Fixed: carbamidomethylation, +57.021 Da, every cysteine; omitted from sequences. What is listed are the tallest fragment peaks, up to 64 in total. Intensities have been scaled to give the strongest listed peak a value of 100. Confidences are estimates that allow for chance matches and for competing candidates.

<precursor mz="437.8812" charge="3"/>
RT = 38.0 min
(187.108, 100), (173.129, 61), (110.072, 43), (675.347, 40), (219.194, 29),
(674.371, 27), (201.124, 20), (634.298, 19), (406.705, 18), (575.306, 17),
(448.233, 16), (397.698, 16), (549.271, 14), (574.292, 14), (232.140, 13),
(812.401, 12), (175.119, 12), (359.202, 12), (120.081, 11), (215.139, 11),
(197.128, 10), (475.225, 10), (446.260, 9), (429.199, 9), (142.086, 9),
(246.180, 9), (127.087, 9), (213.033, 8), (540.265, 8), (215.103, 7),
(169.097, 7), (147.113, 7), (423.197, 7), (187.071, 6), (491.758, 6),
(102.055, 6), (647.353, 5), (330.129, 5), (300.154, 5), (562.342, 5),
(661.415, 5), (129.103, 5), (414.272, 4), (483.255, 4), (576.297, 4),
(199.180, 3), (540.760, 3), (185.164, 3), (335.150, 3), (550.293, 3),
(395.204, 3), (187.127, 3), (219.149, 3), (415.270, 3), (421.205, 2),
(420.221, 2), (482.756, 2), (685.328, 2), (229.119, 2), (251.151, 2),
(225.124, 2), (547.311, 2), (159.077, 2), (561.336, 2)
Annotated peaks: {"y1": 175.119, "y2": 232.140, "y4": 475.225, "y5": 574.292, "y6": 675.347, "y7": 812.401, "y7++": 406.705, "y9++": 491.758, "y10++": 549.271, "b2": 215.103, "b3": 330.129, "y7-H2O++": 397.698, "y9-H2O++": 482.756, "y10-H2O++": 540.265, "a2": 187.108, "int. EG-CO": 159.077, "int. TV-CO": 173.129, "int. EG": 187.071, "int. TV": 201.124, "int. LH": 251.151, "int. DGLH": 423.197, "immonium E": 102.055, "immonium H": 110.072}
Match: DVDGLHTVNEGR
Assignment confidence: 0.99
Formula: C53H86N18O21 | Matched intensity: 59% | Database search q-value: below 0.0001 | Observed mass: 1310.622 Da

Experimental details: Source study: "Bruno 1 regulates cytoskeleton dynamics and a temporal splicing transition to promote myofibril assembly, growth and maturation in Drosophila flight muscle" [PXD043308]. Material from Drosophila melanogaster was analysed. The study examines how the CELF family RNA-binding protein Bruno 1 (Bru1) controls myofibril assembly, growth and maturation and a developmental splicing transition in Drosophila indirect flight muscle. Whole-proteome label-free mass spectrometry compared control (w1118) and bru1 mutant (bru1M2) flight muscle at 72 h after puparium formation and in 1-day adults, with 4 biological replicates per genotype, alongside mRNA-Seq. Recorded for this sample: material: flight muscle. The protein sample was treated with trypsin for digestion. Instrument and fragmentation method: Q Exactive HF, HCD.